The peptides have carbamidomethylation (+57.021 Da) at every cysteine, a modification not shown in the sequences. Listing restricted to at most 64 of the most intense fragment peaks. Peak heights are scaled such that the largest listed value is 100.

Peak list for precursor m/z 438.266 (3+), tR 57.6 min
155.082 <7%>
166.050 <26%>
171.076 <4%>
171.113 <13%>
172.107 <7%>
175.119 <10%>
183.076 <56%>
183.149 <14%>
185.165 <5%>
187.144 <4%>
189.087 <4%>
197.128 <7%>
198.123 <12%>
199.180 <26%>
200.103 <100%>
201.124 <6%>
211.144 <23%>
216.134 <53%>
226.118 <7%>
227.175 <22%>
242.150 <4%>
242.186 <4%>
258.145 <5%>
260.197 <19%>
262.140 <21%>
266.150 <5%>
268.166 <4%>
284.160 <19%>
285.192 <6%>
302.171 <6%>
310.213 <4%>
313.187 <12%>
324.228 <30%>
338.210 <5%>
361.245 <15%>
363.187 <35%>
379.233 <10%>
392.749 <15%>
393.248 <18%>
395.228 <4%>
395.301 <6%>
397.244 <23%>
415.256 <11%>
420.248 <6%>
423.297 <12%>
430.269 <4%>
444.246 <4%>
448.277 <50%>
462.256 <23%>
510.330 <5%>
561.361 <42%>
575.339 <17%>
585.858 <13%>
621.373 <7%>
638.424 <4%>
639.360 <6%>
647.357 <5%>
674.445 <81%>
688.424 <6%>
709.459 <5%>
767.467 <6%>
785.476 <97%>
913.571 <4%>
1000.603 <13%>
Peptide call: AAGISKPLLVTDK
Posterior probability: 0.99
Close rivals: none
Modifications: none
Matched intensity: 38%
Bonds covered: 11 of 12
Protein's organism: Ruegeria pomeroyi
Precursor neutral mass: 1311.776 Da
Peak annotations:
155.082 <7%> ?
166.050 <26%> ?
171.076 <4%> ?
171.113 <13%> ?
172.107 <7%> a(3)
175.119 <10%> ?
183.076 <56%> ?
183.149 <14%> ?
185.165 <5%> ?
187.144 <4%> ?
189.087 <4%> ?
197.128 <7%> ?
198.123 <12%> ?
199.180 <26%> ?
200.103 <100%> b(3)
201.124 <6%> ?
211.144 <23%> ?
216.134 <53%> ?
226.118 <7%> ?
227.175 <22%> ?
242.150 <4%> internal AGI
242.186 <4%> ?
258.145 <5%> internal GIS
260.197 <19%> ?
262.140 <21%> y(2)
266.150 <5%> ?
268.166 <4%> ?
284.160 <19%> ?
285.192 <6%> a(4)
302.171 <6%> ?
310.213 <4%> ?
313.187 <12%> b(4)
324.228 <30%> internal PLL
338.210 <5%> ?
361.245 <15%> ?
363.187 <35%> y(3)
379.233 <10%> ?
392.749 <15%> ?
393.248 <18%> ?
395.228 <4%> ?
395.301 <6%> ?
397.244 <23%> ?
415.256 <11%> ?
420.248 <6%> ?
423.297 <12%> internal PLLV
430.269 <4%> ?
444.246 <4%> y(4)-H2O
448.277 <50%> ?
462.256 <23%> y(4)
510.330 <5%> ?
561.361 <42%> ?
575.339 <17%> y(5)
585.858 <13%> y(11)(2+)
621.373 <7%> y(12)(2+)
638.424 <4%> ?
639.360 <6%> ?
647.357 <5%> ?
674.445 <81%> ?
688.424 <6%> y(6)
709.459 <5%> ?
767.467 <6%> y(7)-H2O
785.476 <97%> y(7)
913.571 <4%> y(8)
1000.603 <13%> y(9)
Likely co-fragmented peptide: AQLISTIK/2 at m/z 437.27, with y(2) 260.20, y(3) 361.25, y(4) 448.28, y(5) 561.36, y(6) 674.45

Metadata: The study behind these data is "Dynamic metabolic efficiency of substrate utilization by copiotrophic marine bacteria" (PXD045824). Species in the dataset: Alteromonas macleodii and Ruegeria pomeroyi DSS-3. Sample conditions: strain: DSS-3; material: cells; medium: glucose + acetate. Proteins were proteolysed with trypsin. MS instrument: Orbitrap Fusion.